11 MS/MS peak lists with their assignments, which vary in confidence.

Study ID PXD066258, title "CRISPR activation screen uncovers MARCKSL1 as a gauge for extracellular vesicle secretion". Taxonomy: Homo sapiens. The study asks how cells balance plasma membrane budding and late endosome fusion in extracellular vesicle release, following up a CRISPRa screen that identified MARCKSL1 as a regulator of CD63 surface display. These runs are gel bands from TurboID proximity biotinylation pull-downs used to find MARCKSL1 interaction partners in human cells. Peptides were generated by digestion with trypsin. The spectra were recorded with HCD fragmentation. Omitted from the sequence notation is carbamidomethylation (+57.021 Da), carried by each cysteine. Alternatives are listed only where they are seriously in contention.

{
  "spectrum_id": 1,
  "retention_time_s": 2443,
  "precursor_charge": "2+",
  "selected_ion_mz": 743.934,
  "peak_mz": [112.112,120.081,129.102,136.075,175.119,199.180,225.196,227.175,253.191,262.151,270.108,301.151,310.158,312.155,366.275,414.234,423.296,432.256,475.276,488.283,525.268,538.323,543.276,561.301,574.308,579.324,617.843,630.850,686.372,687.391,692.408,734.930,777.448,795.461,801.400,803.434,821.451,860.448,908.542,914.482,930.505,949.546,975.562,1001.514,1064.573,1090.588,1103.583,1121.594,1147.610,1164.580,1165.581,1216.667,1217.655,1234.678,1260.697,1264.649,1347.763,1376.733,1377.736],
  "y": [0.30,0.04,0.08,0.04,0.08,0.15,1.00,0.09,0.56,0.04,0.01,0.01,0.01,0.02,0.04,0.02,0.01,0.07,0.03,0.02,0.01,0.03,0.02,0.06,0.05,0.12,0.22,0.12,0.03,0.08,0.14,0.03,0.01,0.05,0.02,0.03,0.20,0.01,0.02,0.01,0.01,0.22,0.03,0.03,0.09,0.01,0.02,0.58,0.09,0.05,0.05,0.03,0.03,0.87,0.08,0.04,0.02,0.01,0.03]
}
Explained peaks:
a1 112.11
F immonium 120.08
y1 175.12
internal II-CO 199.18
a2 225.20
internal II 227.18
b2 253.19
y2 262.15
internal GDK 301.15
b3 366.28
internal IGDK 414.23
b4 423.30
y4 432.26
y8^2 475.28
b5 538.32
y10^2 561.30
y5 579.32
y11^2 617.84
y6 692.41
parent-H2O^2 734.93
b7-H2O 777.45
b7 795.46
y7-H2O 803.43
y7 821.45
b8 908.54
y8 949.55
y9 1064.57
y10-H2O 1103.58
y10 1121.59
y11-H2O 1216.67
y11-NH3 1217.66
y11 1234.68
y12 1347.76
Proposed sequence: [Delta:H(2)C(2)]-LIIGDKEIFGISR
Certainty: 65%

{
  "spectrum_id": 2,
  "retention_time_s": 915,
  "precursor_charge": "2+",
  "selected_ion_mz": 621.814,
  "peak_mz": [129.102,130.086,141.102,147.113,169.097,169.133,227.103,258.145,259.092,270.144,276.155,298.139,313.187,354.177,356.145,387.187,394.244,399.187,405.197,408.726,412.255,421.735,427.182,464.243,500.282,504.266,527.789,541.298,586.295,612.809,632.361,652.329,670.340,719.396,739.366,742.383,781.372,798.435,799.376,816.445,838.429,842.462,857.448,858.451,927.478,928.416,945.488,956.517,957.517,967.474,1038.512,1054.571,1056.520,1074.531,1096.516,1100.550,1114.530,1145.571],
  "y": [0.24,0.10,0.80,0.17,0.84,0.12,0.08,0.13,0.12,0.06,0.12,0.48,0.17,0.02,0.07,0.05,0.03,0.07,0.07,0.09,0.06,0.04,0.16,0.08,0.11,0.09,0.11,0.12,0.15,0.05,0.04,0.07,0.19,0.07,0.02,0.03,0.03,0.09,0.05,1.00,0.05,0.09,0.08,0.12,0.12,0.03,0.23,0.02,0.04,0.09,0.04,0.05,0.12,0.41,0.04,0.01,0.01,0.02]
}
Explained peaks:
y1-H2O 129.10
y1-NH3 130.09
a2 141.10
y1 147.11
b2 169.10
internal EP 227.10
y2-H2O 258.15
internal EE 259.09
a3 270.14
y2 276.16
b3 298.14
internal PSK 313.19
internal EEP 356.15
y3-H2O 387.19
a4 399.19
y3 405.20
y7^2 408.73
internal PSKV 412.26
b4 427.18
y8-H2O^2 464.24
y4 504.27
internal PSKVE 541.30
parent-H2O^2 612.81
y5 632.36
internal PSKVEE 670.34
y6 719.40
b7 739.37
y7-H2O 798.44
y7 816.45
b8 838.43
y8-H2O 927.48
y8 945.49
b9 967.47
y9-H2O 1056.52
y9 1074.53
b10 1096.52
y10 1145.57
Proposed sequence: [Delta:H(2)C(2)]-AAEEPSKVEEK
Certainty: 60%

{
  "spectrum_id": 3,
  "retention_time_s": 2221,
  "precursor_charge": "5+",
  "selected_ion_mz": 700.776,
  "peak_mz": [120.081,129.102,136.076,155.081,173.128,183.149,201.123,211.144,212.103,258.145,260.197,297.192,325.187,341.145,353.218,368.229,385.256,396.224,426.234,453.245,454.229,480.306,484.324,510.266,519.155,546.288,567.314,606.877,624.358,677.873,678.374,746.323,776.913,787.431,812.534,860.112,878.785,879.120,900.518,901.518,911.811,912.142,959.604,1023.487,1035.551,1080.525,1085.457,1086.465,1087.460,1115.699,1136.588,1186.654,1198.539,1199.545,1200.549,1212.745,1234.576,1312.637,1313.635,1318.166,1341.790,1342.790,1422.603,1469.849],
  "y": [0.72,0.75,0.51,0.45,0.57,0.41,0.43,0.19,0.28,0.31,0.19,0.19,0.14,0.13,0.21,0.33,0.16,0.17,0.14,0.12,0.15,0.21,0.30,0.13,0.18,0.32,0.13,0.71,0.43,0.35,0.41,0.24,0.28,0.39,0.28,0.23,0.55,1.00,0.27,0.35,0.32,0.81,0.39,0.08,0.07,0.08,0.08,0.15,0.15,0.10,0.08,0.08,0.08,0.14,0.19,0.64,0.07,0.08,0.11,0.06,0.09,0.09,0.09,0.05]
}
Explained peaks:
F immonium 120.08
internal GGP 212.10
internal GLS 258.15
internal GGPL 325.19
y3-NH3 368.23
y3 385.26
b5 396.22
b6 453.25
internal VQEP 454.23
y8^2 480.31
y4 484.32
y11^2 606.88
y7 812.53
y25^3 878.79
y25^3 isotope 879.12
y26^3 911.81
y26^3 isotope 912.14
y8 959.60
y10 1115.70
y11 1212.75
y12 1341.79
y12 isotope 1342.79
y13 1469.85
Proposed sequence: AGGPLGLSIVGGSDHSSHPFGVQEPGVFISKVLPR picked at isotope +1
Certainty: 90%
Modified residues: none; Chemical formula: C158H248N44O46; Species: Homo sapiens

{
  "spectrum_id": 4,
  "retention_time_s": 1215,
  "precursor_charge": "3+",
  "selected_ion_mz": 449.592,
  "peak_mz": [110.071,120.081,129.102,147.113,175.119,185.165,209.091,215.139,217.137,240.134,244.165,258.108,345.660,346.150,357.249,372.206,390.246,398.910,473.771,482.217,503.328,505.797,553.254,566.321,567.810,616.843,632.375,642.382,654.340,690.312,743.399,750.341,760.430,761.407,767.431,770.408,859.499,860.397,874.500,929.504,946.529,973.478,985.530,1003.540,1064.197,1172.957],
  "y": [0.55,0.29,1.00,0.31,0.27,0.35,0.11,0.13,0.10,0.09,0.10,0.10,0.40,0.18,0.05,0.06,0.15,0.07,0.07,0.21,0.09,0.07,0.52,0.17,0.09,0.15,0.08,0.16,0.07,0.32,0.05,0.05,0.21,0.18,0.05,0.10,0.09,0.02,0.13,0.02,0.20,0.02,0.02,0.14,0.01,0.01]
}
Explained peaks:
y1 175.12
b2 215.14
y6-H2O^2 372.21
y3 390.25
y4 503.33
y9^2 566.32
y10^2 616.84
y5 632.38
y6-H2O 743.40
y6 761.41
y7 874.50
y8-H2O 985.53
y8 1003.54
Proposed sequence: LTKELEEIKSR picked at isotope +1
Certainty: 90%
Modified residues: none; Chemical formula: C58H104N16O20; Species: Homo sapiens

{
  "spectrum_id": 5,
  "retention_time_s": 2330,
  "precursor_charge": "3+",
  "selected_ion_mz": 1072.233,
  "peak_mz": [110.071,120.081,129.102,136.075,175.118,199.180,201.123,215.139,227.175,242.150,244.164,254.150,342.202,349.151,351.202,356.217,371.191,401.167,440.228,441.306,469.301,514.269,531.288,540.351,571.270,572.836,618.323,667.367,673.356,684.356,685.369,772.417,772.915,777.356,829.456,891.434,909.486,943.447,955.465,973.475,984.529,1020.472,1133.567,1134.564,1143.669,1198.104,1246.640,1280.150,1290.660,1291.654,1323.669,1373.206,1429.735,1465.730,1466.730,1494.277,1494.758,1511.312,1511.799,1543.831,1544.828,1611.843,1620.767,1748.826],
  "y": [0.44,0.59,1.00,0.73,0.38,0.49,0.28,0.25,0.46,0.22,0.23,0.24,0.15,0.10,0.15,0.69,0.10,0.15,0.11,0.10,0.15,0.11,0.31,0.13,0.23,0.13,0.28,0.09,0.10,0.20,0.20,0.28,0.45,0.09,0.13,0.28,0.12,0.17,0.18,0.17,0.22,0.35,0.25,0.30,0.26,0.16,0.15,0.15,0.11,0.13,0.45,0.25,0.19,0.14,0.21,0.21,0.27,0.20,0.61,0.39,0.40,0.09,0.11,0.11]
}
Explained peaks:
H immonium 110.07
Y immonium 136.08
y1 175.12
a2 199.18
internal LS 201.12
b2 227.18
internal EIV 342.20
b3 356.22
a4 441.31
b4 469.30
y5-NH3 514.27
y5 531.29
y6 618.32
y8 891.43
y16^2 943.45
b17^2 984.53
y9 1020.47
y10 1133.57
y20^2 1134.56
y11 1246.64
y22^2 1280.15
y23^2 1323.67
y24^2 1373.21
y25^2 1429.74
y26^2 1494.28
b27-NH3^2 1511.80
y15 1748.83
Proposed sequence: LLEIVSYKIIGVHQ[Deamidated]EDELLECLSPATSR picked at isotope +1
Certainty: 90%
Modified residues: deamidation on Q14; Chemical formula: C142H233N35O47S; Species: Homo sapiens

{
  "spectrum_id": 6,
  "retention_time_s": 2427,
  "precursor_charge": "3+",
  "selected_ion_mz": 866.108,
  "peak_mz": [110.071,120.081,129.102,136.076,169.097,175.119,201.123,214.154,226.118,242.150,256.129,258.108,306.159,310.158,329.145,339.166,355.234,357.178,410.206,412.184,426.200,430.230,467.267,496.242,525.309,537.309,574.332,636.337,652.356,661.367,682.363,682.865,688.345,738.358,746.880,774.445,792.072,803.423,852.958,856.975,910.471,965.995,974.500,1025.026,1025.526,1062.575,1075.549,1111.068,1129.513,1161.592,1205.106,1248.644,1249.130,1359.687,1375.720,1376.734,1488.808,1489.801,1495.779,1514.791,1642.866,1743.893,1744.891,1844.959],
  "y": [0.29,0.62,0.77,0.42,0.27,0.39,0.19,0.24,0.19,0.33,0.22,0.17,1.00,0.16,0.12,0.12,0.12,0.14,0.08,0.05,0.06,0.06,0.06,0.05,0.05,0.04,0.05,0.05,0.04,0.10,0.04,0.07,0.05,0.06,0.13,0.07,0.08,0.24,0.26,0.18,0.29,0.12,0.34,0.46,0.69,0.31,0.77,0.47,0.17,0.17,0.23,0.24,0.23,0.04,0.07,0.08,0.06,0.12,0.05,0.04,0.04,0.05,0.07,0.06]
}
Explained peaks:
F immonium 120.08
b2-H2O 169.10
y1 175.12
b3-H2O 256.13
y2 306.16
b4-H2O 357.18
y11^2 682.36
y11^2 isotope 682.87
y12^2 746.88
y13^2 803.42
y14^2 852.96
y15^2 910.47
y16-NH3^2 966.00
y16^2 974.50
y17^2 1025.03
y17^2 isotope 1025.53
y18^2 1075.55
y19^2 1111.07
y20^2 1161.59
y21^2 1205.11
Proposed sequence: VSSTATTQDVIETLAEKFRPDMR picked at isotope +1
Certainty: 99%
Modified residues: none; Chemical formula: C110H183N31O39S; Species: Homo sapiens

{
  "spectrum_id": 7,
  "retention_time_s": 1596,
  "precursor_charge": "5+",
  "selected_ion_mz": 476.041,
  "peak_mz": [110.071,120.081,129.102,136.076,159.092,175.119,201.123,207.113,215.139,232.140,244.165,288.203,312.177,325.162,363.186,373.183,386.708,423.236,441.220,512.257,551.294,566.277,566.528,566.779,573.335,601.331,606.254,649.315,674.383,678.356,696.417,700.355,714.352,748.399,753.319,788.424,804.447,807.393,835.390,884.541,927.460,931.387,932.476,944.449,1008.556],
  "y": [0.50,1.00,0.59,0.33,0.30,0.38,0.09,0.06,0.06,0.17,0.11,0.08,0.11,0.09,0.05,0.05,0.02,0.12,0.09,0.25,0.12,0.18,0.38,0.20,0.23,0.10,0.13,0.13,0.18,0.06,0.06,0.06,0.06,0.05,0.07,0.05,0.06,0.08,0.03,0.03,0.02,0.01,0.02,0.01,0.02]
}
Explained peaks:
H immonium 110.07
W immonium 159.09
y1 175.12
b2 215.14
y2 312.18
y5^2 325.16
internal TRD 373.18
y3 441.22
y4 512.26
y5 649.32
y6 835.39
Proposed sequence: LTRDQWEDRIQVWHAEHR picked at isotope +1
Certainty: 90%
Modified residues: none; Chemical formula: C104H155N35O30; Species: Homo sapiens

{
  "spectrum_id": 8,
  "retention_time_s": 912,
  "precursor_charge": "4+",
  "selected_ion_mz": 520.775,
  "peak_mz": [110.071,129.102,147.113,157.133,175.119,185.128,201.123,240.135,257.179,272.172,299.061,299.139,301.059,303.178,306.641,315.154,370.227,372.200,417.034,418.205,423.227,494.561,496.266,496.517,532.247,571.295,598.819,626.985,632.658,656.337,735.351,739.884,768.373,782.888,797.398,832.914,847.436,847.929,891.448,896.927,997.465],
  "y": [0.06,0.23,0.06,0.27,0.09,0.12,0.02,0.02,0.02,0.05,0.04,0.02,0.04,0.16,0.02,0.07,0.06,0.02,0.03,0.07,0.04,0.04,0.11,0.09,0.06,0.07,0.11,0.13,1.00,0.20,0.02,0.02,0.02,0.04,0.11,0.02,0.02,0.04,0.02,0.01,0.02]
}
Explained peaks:
H immonium 110.07
a2 157.13
y1 175.12
b2 185.13
y3 303.18
y6-NH3^2 306.64
y6^2 315.15
y4 418.21
y5 532.25
y16^3 571.30
y18^3 632.66
y19^3 656.34
y16-H2O^2 847.44
y16-NH3^2 847.93
y17-NH3^2 891.45
y10 997.47
Proposed sequence: LAPSPARPRHPAEAPNN[Deamidated]GAR
Certainty: 90%
Modified residues: deamidation on N17; Chemical formula: C88H142N32O27; Species: Homo sapiens

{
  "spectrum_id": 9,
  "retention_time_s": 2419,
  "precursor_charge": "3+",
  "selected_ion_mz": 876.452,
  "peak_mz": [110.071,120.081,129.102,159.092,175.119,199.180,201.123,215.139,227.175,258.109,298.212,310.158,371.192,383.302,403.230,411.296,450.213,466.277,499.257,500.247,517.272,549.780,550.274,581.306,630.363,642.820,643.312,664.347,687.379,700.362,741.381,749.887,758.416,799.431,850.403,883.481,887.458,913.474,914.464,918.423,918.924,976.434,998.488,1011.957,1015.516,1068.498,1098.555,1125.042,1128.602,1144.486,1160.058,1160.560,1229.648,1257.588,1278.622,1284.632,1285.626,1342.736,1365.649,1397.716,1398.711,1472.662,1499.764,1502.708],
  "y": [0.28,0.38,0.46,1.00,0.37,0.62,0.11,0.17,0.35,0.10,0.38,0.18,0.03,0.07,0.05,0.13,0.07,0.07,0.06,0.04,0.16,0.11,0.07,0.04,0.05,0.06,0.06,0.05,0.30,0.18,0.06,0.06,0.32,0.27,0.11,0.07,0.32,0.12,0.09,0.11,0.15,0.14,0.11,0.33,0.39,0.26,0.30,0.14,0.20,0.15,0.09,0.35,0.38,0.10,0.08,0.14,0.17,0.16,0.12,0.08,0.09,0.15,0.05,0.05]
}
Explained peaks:
b2-NH3^2 120.08
W immonium 159.09
y1 175.12
internal IT 215.14
internal QE 258.11
internal LQE 371.19
y3 403.23
y4-NH3 500.25
y4 517.27
b10^2 549.78
y5 630.36
b11^2 642.82
y6 687.38
b6 700.36
b13^2 749.89
y7 758.42
b7 799.43
y8 887.46
b8 913.47
y16^2 914.46
y9-NH3 998.49
y9 1015.52
b10 1098.56
y10 1128.60
y11 1229.65
b11 1284.63
b11 isotope 1285.63
y12 1342.74
b12 1397.72
b12 isotope 1398.71
Proposed sequence: RVEESVVNQGWITLQEAGINLDR picked at isotope +1
Certainty: 85%
Modified residues: none; Chemical formula: C113H184N34O38; Species: Escherichia coli

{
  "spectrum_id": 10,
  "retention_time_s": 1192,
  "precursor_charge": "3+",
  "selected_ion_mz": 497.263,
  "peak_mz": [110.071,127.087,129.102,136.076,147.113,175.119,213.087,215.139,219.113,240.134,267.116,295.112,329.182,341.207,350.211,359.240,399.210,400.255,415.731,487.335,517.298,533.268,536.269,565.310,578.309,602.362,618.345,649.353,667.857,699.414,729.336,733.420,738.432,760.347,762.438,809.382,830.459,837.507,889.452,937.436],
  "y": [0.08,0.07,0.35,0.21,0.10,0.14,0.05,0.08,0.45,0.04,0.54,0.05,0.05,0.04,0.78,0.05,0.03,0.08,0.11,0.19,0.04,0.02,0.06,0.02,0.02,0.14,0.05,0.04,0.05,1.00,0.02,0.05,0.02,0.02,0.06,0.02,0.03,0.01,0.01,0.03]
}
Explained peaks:
a2 127.09
y1-H2O 129.10
y1 147.11
y8^2 533.27
y4 565.31
y11^2 667.86
y6 809.38
y7 937.44
Proposed sequence: GPGLVKQEDFRDK picked at isotope +1
Certainty: 90%
Modified residues: none; Chemical formula: C65H105N19O21; Species: Homo sapiens

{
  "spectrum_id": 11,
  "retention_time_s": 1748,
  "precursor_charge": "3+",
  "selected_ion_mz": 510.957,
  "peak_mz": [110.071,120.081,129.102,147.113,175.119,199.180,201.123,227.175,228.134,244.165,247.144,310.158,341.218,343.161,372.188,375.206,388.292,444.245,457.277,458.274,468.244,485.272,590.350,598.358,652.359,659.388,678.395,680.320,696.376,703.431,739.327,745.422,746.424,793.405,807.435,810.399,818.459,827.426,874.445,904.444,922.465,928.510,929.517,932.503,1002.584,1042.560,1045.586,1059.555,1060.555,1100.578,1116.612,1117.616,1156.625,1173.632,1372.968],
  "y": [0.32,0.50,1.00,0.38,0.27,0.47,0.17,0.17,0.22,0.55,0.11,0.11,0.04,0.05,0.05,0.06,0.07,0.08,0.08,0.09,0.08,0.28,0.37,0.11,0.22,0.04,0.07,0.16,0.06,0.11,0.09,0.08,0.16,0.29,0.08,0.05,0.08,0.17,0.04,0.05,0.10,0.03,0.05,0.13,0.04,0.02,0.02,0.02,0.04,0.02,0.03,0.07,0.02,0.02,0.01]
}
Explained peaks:
y1-H2O 129.10
y1 147.11
internal NII 341.22
internal IND 343.16
b3 372.19
y3 388.29
internal LSDK 444.25
a4 457.28
b4-NH3 468.24
b4 485.27
y5 590.35
b5 598.36
y6 703.43
b7-NH3 810.40
y7 818.46
b7 827.43
y8 932.50
y9 1045.59
Proposed sequence: KENIINDLSDKLK picked at isotope +1
Certainty: 99%
Modified residues: none; Chemical formula: C66H116N18O23; Species: Homo sapiens